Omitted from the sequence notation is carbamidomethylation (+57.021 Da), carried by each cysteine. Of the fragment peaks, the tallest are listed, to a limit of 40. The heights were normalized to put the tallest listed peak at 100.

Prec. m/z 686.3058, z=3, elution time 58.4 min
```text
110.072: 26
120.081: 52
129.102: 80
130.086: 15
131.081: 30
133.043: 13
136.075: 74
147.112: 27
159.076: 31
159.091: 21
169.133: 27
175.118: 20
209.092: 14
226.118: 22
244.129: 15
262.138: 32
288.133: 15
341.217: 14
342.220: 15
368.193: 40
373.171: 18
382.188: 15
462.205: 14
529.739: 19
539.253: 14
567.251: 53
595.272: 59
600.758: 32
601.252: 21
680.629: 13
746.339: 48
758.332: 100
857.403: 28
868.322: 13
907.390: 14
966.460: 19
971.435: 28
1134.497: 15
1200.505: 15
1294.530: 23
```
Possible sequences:
1. DKEGHPVCYNVYGFEDK: 99%
Modified residues: only the fixed ones
Monoisotopic mass: 2055.8996 Da
Backbone bonds with an ion: 11 of 16
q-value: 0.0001
Peaks accounted for: [(758.332, "y6"), (129.102, "y1-18"), (136.075, "Y immonium"), (595.272, "y5"), (567.251, "b5"), (120.081, "F immonium"), (746.339, "b7-17"), (600.758, "b10^2+"), (262.138, "y2"), (971.435, "y8"), (857.403, "y7"), (147.112, "y1"), (110.072, "H immonium"), (1294.530, "y10"), (226.118, "b2-18"), (373.171, "b3"), (1200.505, "b10"), (1134.497, "y9"), (382.188, "b7^2+"), (244.129, "b2"), (130.086, "y1-17"), (462.205, "b8^2+"), (907.390, "y15^2+"), (539.253, "a5"), (133.043, "C(cam) immonium"), (680.629, "p-17^3+")]

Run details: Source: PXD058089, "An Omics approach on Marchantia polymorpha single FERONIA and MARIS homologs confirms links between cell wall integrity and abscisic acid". The sample originates from Marchantia polymorpha. Recorded for this sample: run type: fraction series; material: thallus with rhizoids; pooled conditions: Tak-1, Tak-2, Mpfer-1, Mpmri-1; extract: strong cation exchange fractionation; fraction: SCX fraction 7. The peptides result from digestion with trypsin. MS/MS on Q Exactive Plus, fragmentation by HCD.